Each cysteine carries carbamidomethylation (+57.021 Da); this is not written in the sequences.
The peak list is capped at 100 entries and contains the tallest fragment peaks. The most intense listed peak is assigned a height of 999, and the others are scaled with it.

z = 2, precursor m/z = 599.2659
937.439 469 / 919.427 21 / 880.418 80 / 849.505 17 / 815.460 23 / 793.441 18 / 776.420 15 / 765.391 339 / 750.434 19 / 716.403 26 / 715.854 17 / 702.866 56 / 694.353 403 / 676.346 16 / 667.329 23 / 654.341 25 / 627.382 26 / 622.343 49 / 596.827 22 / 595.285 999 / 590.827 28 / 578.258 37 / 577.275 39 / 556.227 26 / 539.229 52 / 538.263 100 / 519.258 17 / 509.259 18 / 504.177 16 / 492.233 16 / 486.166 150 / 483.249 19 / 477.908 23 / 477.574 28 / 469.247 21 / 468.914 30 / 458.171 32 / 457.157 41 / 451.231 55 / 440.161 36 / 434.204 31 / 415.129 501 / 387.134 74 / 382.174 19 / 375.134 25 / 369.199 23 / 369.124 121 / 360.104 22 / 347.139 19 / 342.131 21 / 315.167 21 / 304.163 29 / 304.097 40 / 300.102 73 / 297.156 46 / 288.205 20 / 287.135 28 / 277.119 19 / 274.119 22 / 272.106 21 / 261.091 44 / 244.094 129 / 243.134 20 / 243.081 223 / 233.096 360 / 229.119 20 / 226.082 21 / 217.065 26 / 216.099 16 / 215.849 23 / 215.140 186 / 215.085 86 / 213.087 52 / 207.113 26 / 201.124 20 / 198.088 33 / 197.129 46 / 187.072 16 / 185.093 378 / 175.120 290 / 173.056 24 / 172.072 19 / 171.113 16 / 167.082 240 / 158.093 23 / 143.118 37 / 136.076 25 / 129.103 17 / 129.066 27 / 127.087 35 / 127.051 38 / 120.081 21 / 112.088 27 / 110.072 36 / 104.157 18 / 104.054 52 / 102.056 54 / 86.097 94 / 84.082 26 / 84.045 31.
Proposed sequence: EMGDAVGSFER
Confidence: high
Modifications: none
Chemical formula: C49H76N14O19S
Error: +3.4 ppm
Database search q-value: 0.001
Precursor neutral mass: 1196.517 Da
Assigned peaks:
mz,ion
175.120,y1
304.163,y2
451.231,y3
538.263,y4
595.285,y5
694.353,y6
765.391,y7
880.418,y8
937.439,y9
261.091,b2
504.177,b5
158.093,y1-NH3
287.135,y2-NH3
434.204,y3-NH3
577.275,y5-H2O
578.258,y5-NH3
676.346,y6-H2O
919.427,y9-H2O
243.081,b2-H2O
300.102,b3-H2O
415.129,b4-H2O
486.166,b5-H2O
102.056,a1
233.096,a2
143.118,int. AV-CO
171.113,int. AV
173.056,int. GD
187.072,int. DA
244.094,int. GDA
277.119,int. FE
304.097,int. MGD
315.167,int. AVGS
375.134,int. MGDA
84.045,imm E-H2O
104.054,imm M
112.088,imm R-NH3
120.081,imm F

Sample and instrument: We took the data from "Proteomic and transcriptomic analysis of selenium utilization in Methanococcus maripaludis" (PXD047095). The sample material stems from Methanococcus maripaludis. The study asks which genes and proteins of the methanogenic archaeon Methanococcus maripaludis respond to selenium supply. Five replicate cultures grown with selenite (culture 0) were serially passaged eight times in selenium-free medium (cultures 1 to 8), and the proteome and transcriptome of selenium-adequate and selenium-depleted cells were compared. Selenium sources and putative transporter mutants were further tested with a reporter strain. Sample conditions: strain: JJ (DSM 2067); genome: CP026606; material: cells; medium: McSe medium. Peptides were generated by digestion with trypsin. Note that the data were acquired on Q Exactive with HCD fragmentation.